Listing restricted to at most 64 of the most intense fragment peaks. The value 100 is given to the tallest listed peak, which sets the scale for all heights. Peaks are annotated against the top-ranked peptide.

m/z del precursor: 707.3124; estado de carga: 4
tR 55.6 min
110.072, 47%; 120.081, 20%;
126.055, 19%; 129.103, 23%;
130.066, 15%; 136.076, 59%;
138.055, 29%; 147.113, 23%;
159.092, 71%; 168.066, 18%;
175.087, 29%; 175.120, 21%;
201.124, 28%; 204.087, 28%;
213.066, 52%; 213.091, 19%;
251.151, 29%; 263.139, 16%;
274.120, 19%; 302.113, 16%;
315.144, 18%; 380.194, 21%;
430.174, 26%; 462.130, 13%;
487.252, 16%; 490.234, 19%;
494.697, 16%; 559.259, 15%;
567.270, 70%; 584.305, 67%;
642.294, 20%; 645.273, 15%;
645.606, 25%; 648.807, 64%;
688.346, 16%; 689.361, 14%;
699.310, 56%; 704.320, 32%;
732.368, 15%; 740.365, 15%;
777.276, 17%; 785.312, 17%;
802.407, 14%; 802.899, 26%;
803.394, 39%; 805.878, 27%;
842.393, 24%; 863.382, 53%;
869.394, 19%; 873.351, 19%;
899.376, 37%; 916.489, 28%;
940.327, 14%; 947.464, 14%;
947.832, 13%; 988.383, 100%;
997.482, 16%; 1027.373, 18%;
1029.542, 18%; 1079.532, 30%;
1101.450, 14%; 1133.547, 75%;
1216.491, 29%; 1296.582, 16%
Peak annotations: -
Proposed peptides: not identified
Observed mass: 2825.220 Da

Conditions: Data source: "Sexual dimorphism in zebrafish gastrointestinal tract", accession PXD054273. Source species: Danio rerio. Digest: trypsin. The instrument in this experiment was Q Exactive HF; ions were fragmented by HCD.